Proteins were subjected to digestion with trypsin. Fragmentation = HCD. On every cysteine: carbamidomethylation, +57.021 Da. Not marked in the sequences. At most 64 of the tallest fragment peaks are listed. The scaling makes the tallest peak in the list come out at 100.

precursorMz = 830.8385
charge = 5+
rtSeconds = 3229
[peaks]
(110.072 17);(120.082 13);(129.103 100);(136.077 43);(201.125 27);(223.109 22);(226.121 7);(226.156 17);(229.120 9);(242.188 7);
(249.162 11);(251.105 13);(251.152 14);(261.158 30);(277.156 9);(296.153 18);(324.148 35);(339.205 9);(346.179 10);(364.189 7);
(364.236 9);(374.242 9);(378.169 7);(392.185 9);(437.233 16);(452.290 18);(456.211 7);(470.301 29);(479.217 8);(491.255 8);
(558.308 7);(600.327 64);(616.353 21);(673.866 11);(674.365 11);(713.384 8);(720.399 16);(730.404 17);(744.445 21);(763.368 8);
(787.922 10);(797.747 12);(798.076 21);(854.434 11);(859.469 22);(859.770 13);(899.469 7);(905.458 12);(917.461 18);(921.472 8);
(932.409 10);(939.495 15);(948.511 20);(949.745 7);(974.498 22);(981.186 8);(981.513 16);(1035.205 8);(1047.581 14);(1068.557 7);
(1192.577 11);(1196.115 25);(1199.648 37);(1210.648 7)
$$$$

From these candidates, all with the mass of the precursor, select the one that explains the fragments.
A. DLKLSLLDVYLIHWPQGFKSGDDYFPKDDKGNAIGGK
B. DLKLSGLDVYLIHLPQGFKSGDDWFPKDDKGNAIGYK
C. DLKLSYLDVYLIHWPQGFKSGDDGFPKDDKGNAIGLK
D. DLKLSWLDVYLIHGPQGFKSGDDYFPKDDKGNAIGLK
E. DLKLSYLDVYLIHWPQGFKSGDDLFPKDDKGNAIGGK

The peptide is DLKLSYLDVYLIHWPQGFKSGDDLFPKDDKGNAIGGK (E). Counting the matched b and y ions gives 11 for A, 4 for B, 15 for C, 4 for D and 24 for E.

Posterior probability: 99%
Fragment annotation: y1-H2O 129.10, y12++ 600.33, immonium Y 136.08, y12 1199.65, int HW 324.15, y3 261.16, b4 470.30, a2 201.13, y23++ 1196.12, int SY-CO 223.11, y10 974.50, y9 859.47, y8 744.45, y23+++ isotope 798.08, y7 616.35, b8 948.51, b4-H2O 452.29, y18++ 917.46, int HW-CO 296.15, y14++ 730.40, immonium H 110.07, int PK 226.16, y19++ 981.51, int IHW 437.23, b6 720.40, b9 1047.58, int IH 251.15, y24+++ 859.77, immonium F 120.08, int SY 251.11, y23+++ 797.75, y25+++ 905.46, y13++ isotope 674.37, y13++ 673.87, int YL-CO 249.16, int LSY-H2O 346.18, y15++ 787.92, int LIH 364.24, int YLD 392.19, y4 374.24, b2 229.12, b3-H2O 339.21, int YL 277.16, int YLDV 491.26, int SYLD 479.22, y28+++ 1035.21, int PKDD 456.21, b10 1210.65, int DVY 378.17, int PQ 226.12, int LK 242.19, int LSY 364.19, int PQGFK 558.31